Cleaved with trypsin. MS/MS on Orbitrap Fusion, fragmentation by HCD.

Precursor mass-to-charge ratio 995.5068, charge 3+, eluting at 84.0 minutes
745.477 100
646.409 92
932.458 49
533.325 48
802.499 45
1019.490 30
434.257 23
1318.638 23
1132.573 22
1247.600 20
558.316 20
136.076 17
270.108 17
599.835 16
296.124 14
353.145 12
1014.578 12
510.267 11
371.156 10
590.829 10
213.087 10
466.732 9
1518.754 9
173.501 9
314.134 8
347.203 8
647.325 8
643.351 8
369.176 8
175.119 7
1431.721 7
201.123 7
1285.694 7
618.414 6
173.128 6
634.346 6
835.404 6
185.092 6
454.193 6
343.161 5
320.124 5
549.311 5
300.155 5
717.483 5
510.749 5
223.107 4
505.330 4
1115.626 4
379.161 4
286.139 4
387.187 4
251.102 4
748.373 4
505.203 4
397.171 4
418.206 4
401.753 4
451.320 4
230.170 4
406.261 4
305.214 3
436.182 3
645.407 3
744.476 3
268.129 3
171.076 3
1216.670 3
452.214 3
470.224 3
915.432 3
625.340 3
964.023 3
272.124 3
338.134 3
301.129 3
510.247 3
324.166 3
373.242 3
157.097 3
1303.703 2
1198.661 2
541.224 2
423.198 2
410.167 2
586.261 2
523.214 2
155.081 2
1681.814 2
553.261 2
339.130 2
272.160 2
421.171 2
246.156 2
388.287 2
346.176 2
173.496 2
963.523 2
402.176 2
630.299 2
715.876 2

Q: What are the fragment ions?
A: 136.076 (Y immonium); 155.081 (internal GP); 157.097 (internal VG); 173.128 (internal SL-28); 175.119 (y1); 185.092 (internal SP); 201.123 (internal SL); 213.087 (internal PD); 223.107 (internal SY-28); 246.156 (y2); 251.102 (internal SY); 268.129 (internal PST-18); 270.108 (internal GPD); 272.124 (internal SPS); 272.160 (internal SLA); 286.139 (internal PST); 296.124 (internal PDT-18); 300.155 (internal LAD); 301.129 (internal HY); 305.214 (cleaved tag); 314.134 (internal PDT); 320.124 (internal SYS-18); 324.166 (y5(2+)); 338.134 (internal SYS); 347.203 (y3); 369.176 (internal VGPD); 371.156 (internal GPDT); 387.187 (internal SLAD); 402.176 (internal THY); 406.261 (a1); 418.206 (y7(2+)); 423.198 (internal PSTH); 434.257 (b1); 466.732 (y8(2+)); 505.330 (a2); 510.247 (y9(2+)); 510.267 (y4); 533.325 (b2); 586.261 (internal PSTHY); 618.414 (a3); 630.299 (y5-17); 646.409 (b3); 647.325 (y5); 717.483 (a4); 745.477 (b4); 748.373 (y6); 802.499 (b5); 835.404 (y7); 915.432 (y8-17); 932.458 (y8); 1014.578 (b7); 1019.490 (y9); 1115.626 (b8); 1132.573 (y10); 1198.661 (b9-18); 1216.670 (b9); 1247.600 (y11); 1285.694 (b10-18); 1303.703 (b10); 1318.638 (y12); 1431.721 (y13); 1518.754 (y14); 1681.814 (y15)

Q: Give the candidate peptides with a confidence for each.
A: {"(tmtpro)-EVIVGPDTTSYSLADLSPSTHYTAR": 0.99}

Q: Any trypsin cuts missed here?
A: No missed sites.

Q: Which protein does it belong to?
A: Tenascin (Tnc, A0A8I6ARC1), residues 1931 to 1955; it is shared, with other genes numbering 2.

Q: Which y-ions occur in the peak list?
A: y1, y2, y3, y4, y5, y6, y7, y8, y9, y10, y11, y12, y13, y14 and y15.

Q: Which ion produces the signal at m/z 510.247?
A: That's y9(2+) at m/z 510.247, in other words the last 9 residues (SPSTHYTAR), charge 2+.